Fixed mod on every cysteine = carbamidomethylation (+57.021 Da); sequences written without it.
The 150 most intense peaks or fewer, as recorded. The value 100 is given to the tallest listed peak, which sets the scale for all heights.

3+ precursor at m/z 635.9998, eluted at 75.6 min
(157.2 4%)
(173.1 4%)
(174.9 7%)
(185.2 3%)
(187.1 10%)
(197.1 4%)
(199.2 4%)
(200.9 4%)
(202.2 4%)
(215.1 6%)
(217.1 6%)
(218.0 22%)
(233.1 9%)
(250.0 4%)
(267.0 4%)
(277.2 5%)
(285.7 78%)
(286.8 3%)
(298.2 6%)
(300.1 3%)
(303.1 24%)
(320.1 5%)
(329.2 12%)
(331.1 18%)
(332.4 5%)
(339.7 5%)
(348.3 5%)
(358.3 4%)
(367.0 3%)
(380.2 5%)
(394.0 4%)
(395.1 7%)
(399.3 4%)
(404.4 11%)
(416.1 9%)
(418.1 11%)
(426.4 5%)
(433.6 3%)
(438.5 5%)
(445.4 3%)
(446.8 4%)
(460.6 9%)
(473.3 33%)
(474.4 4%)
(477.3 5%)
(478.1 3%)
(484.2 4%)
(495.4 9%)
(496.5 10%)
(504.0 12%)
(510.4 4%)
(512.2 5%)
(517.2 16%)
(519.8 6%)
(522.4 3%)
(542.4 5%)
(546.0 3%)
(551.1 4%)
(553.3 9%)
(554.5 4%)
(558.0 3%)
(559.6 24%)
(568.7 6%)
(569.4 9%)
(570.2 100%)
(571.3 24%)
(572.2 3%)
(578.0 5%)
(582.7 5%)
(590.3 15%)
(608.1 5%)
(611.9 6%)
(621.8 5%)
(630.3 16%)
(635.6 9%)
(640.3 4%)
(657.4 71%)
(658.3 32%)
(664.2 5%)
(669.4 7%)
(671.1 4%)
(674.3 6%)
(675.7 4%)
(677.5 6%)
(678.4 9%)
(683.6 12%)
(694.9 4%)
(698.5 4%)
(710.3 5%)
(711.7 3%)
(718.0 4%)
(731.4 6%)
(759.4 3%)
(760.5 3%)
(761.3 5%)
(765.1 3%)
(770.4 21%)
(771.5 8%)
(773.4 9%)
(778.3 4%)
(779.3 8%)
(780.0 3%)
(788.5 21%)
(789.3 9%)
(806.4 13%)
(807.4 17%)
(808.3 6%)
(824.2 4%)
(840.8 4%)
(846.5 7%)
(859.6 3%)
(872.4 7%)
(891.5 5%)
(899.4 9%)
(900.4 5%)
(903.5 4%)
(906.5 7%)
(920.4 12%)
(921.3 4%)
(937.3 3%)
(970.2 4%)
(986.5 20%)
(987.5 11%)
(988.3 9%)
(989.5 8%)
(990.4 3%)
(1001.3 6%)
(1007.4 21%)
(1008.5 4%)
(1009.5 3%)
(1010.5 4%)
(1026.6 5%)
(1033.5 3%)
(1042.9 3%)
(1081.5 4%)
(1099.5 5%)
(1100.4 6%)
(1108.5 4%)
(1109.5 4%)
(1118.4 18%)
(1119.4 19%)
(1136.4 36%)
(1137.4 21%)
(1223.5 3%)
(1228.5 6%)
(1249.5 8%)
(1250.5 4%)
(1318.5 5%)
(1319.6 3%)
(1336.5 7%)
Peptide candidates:
  CGLPLHELSEISPGLAGR (0.99)
Mods: only the fixed ones | Molecular formula: C82H136N24O26S | Calculated monoisotopic mass: 1904.9778 Da | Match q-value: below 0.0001 | Protein match: CoA binding domain protein (HMPREF0389_00226, D6GRM0) | Measured neutral mass: 1904.978 Da
Matched peaks: 303.1 -> y(3)+, 416.1 -> y(4)+, 473.3 -> y(5)+, 570.2 -> y(6)+, 285.7 -> y(6)++, 657.4 -> y(7)+, 329.2 -> y(7)++, 770.4 -> y(8)+, 899.4 -> y(9)+, 986.5 -> y(10)+, 1099.5 -> y(11)+, 1228.5 -> y(12)+, 683.6 -> y(13)++, 788.5 -> y(15)++, 218.0 -> b(2)+, 331.1 -> b(3)+, 678.4 -> b(6)+, 807.4 -> b(7)+, 404.4 -> b(7)++, 920.4 -> b(8)+, 460.6 -> b(8)++, 1007.4 -> b(9)+, 504.0 -> b(9)++, 1136.4 -> b(10)+, 1249.5 -> b(11)+, 1336.5 -> b(12)+, 495.4 -> b(9)-H2O++, 630.3 -> parent-H2O+++, 474.4 -> y(5)+ iso1, 571.3 -> y(6)+ iso1, 658.3 -> y(7)+ iso1, 771.5 -> y(8)+ iso1, 808.3 -> b(7)+ iso1, 900.4 -> y(9)+ iso1, 921.3 -> b(8)+ iso1, 987.5 -> y(10)+ iso1, 1008.5 -> b(9)+ iso1, 1137.4 -> b(10)+ iso1, 1250.5 -> b(11)+ iso1

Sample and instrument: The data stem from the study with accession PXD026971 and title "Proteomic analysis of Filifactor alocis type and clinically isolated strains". Sample source (organism): Filifactor alocis. Proteins were subjected to digestion with trypsin. Spectra from Orbitrap Fusion, fragmentation method HCD. Fragment masses are of low resolution, good to about 0.5 m/z.